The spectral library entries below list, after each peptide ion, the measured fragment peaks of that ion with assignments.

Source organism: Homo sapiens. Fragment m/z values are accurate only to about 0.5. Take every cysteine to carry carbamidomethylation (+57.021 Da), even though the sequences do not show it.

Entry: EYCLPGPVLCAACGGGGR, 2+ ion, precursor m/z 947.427
403.22 = 3 "y5"
435.14 = 17 "b3-H2O"
436.22 = 3
453.11 = 9 "b3"
464.36 = 3
475.13 = 3
548.21 = 3 "b4-H2O"
563.30 = 5 "y6"
566.22 = 7 "b4"
634.44 = 5 "y7"
648.42 = 3
665.05 = 63 "y14^2+"
665.91 = 3
705.34 = 6 "y8"
721.60 = 13 "y15^2+"
801.63 = 7 "y16^2+"
832.65 = 3
847.34 = 19 "y9-H2O"
848.06 = 7
865.41 = 15 "y9"
866.47 = 4 "y9 iso1"
883.38 = 4
898.45 = 3 "b8-H2O"
916.51 = 7 "b8"
926.26 = 2
929.67 = 8
930.59 = 5
938.70 = 4 "precursor-H2O^2+"
978.53 = 16 "y10"
979.53 = 4 "y10 iso1"
1029.57 = 5 "b9"
1174.62 = 10 "y12"
1175.68 = 5 "y12 iso1"
1231.76 = 8 "y13"
1232.68 = 4
1328.77 = 100 "y14"
1329.76 = 53 "y14 iso1"
1331.76 = 2 "b12"
1441.83 = 4 "y15"
1442.86 = 3 "y15 iso1"
Estimated confidence: very strong, 99%

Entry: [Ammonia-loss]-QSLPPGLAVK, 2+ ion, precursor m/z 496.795
317.20 = 3
341.19 = 27 "y7^2+"
383.04 = 12
397.49 = 5
401.14 = 3
402.79 = 10
409.46 = 5 "b4"
410.89 = 4
423.21 = 5
430.53 = 4 "y4"
432.48 = 36 "y9-H2O^2+"
435.13 = 3
437.15 = 4
451.08 = 6
451.95 = 3
452.69 = 4
454.57 = 6
455.79 = 8
460.10 = 3
460.90 = 7
465.18 = 6
466.59 = 9
469.12 = 4
472.57 = 4
474.02 = 7
474.76 = 8
475.74 = 10
476.84 = 11
478.88 = 67
482.18 = 6
484.91 = 6
487.58 = 100 "y5"
488.27 = 15
490.52 = 12
584.40 = 5 "y6"
606.16 = 4
676.56 = 7 "b7"
681.62 = 5 "y7"
863.57 = 5
864.50 = 4
Estimated confidence: strong, 95%

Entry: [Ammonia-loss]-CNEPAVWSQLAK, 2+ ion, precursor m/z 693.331
484.24 = 11 "b4"
500.32 = 31 "y9^2+"
542.42 = 11
546.24 = 55 "y5"
555.28 = 36 "b5"
559.33 = 14
560.45 = 24
578.66 = 10
593.36 = 15
594.54 = 14
600.15 = 9
626.24 = 10
630.95 = 13
637.13 = 10
646.84 = 10
648.73 = 18
649.50 = 13
652.49 = 11
654.34 = 48 "b6"
657.34 = 10
665.32 = 19
670.60 = 17
672.41 = 10
673.04 = 12
674.60 = 20
675.43 = 80
676.36 = 21
678.07 = 10
683.69 = 16
684.51 = 50 "precursor-H2O^2+"
731.94 = 10
732.54 = 100 "y6"
775.54 = 15
779.93 = 10
831.58 = 18 "y7"
840.37 = 30 "b7"
888.49 = 10
959.72 = 10
999.63 = 19 "y9"
1239.72 = 11 "b11"
Estimated confidence: very strong, 99%